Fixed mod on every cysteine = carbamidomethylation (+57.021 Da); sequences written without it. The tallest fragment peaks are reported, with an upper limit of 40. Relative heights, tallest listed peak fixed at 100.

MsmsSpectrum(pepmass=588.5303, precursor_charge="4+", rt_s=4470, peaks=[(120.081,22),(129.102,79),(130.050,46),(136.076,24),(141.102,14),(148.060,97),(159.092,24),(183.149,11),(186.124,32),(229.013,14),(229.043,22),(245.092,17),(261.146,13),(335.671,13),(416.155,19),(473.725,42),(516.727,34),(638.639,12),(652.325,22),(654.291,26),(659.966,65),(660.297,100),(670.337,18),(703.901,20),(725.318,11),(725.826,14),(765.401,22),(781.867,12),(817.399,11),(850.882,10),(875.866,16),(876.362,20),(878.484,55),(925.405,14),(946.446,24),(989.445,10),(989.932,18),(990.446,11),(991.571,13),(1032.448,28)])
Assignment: KVAM[Oxidation]SHFEPNEYIHYDLLE [0.99]
PTMs: oxidation on M4
Molecular formula: C107H155N25O33S
Precursor error: -0.8 ppm
Share of listed intensity explained: 54%
From protein: Aconitate hydratase, mitochondrial (ACO2, Q99798)
Order taken from the database: K1-H6, P9-Y12, Y15-D16
Assignments: 120.081 = imm. F | 130.050 = y1-H2O | 136.076 = imm. Y | 141.102 = b3-H2O(2+) | 148.060 = y1 | 261.146 = y2 | 335.671 = b6(2+) | 416.155 = internal HYD | 473.725 = b8(2+) | 652.325 = y5 | 659.966 = b16(3+) | 660.297 = b16(3+)+i | 670.337 = b6 | 725.318 = b12(2+) | 725.826 = b12(2+)+i | 781.867 = b13(2+) | 817.399 = b7 | 946.446 = b8 | 989.445 = b16(2+)

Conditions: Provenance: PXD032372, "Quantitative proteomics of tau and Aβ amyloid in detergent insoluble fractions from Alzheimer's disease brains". The material is from Homo sapiens. Sample details: material: frontal cortex; clinical group: Alzheimer's disease. Digestion protease: Lys-N. The mass spectrometer used was Orbitrap Eclipse, with HCD as the fragmentation method.